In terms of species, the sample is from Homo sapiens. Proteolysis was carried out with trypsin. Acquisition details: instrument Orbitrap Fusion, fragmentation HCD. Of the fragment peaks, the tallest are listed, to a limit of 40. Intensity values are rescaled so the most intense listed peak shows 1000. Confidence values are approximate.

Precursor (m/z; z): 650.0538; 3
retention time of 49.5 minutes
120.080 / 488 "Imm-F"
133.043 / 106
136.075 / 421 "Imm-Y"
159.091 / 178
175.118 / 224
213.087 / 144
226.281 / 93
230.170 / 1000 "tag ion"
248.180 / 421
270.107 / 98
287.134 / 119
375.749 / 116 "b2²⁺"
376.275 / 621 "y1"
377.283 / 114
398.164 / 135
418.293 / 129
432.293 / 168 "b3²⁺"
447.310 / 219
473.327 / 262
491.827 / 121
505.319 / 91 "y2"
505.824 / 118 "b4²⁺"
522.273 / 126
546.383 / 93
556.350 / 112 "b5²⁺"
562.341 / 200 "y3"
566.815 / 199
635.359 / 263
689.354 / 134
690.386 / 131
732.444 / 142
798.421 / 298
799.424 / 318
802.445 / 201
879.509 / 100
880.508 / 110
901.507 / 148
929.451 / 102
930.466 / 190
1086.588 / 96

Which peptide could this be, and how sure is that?
[TMT6plex]-K[TMT6plex]YLFTFQGEK[TMT6plex]
ID confidence: 0.99

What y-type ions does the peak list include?
y1, y2 and y3.

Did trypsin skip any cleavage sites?
After K1; 1 in total.

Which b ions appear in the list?
b2, b3, b4 and b5.

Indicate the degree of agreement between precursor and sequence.
The computed m/z is 650.0552; the error is therefore -2.2 ppm.